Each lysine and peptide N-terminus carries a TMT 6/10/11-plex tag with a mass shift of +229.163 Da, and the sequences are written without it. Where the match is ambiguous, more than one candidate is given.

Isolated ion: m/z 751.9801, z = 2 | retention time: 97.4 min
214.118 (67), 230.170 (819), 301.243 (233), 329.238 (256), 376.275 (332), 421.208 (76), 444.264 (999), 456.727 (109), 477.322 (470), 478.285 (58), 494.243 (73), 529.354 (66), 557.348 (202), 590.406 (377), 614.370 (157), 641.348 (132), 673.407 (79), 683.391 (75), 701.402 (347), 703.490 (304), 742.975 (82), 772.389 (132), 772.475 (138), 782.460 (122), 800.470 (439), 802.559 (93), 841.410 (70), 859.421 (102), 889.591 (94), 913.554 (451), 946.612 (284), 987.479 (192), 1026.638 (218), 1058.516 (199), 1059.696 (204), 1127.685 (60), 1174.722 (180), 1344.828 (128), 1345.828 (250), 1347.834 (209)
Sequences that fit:
1) VDIGSVIITK [99%]
PTMs: only the fixed ones; Protein's organism: Drosophila melanogaster; Observed mass: 1501.946 Da
Annotation: 230.17: cleaved tag; 301.24: a1; 329.24: b1; 376.28: y1; 444.26: b2; 477.32: y2; 529.35: a3; 557.35: b3; 590.41: y3; 614.37: b4; 673.41: a5; 683.39: b5-H2O; 701.40: b5; 703.49: y4; 742.98: prec-H2O++; 772.48: a6; 782.46: b6-H2O; 800.47: b6; 802.56: y5; 889.59: y6; 913.55: b7; 946.61: y7; 1026.64: b8; 1059.70: y8; 1127.69: b9; 1174.72: y9

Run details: Sample origin: Drosophila melanogaster. Digestion: trypsin. The instrument in this experiment was Orbitrap Fusion; ions were fragmented by HCD.